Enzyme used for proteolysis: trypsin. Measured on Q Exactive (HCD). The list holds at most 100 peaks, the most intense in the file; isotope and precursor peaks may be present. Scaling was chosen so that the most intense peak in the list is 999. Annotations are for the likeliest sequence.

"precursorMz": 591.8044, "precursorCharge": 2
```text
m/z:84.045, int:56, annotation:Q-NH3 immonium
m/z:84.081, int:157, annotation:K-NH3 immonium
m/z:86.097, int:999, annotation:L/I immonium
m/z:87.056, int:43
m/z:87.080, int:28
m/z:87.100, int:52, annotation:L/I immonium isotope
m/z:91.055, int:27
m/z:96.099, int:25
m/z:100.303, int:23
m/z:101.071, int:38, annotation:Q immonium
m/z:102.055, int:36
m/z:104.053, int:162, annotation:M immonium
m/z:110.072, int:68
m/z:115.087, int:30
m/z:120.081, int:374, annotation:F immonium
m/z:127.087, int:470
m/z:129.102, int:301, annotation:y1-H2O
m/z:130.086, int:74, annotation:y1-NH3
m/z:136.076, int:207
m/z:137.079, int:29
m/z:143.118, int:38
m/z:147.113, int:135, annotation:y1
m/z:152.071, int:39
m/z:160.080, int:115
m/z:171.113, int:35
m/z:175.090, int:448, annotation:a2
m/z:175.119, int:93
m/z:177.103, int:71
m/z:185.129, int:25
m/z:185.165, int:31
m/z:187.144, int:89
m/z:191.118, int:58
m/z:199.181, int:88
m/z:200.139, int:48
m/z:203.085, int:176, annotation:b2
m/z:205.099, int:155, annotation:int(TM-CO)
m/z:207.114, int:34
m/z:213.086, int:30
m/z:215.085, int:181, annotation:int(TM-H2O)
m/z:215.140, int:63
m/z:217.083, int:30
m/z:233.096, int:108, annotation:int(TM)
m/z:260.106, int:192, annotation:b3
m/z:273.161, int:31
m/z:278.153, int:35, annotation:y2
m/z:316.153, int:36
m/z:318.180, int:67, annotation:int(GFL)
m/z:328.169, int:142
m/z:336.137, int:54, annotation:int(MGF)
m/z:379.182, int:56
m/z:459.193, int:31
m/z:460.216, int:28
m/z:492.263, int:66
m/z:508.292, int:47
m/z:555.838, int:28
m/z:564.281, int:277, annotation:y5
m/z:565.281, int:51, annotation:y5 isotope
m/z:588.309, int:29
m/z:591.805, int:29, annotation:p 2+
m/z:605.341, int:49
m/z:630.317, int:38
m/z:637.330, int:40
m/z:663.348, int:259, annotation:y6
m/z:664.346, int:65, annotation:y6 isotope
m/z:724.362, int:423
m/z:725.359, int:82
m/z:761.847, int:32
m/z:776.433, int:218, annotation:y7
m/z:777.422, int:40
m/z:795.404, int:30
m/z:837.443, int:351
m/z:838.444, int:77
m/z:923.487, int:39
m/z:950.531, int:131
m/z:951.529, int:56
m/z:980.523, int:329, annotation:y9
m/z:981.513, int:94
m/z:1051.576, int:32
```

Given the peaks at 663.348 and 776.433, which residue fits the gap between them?
The step is 113.085; leucine or isoleucine (L/I) has residue mass 113.084 and matches it.

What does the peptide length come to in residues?
11 residues long.

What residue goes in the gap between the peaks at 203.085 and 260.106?
The residue matching the gap of 57.021 is glycine (G), residue mass 57.021.

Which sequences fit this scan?
AMGFLVGQTMK [0.99]

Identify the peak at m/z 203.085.
m/z 203.085 is due to b2, that is, the first 2 residues (AM), charge 1+.

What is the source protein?
Aspartyl/glutamyl-tRNA(Asn/Gln) amidotransferase subunit B (gatB, B0MG88, Anaerostipes caccae), residues 447 to 457.

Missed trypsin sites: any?
The peptide contains none.

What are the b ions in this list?
b2 and b3.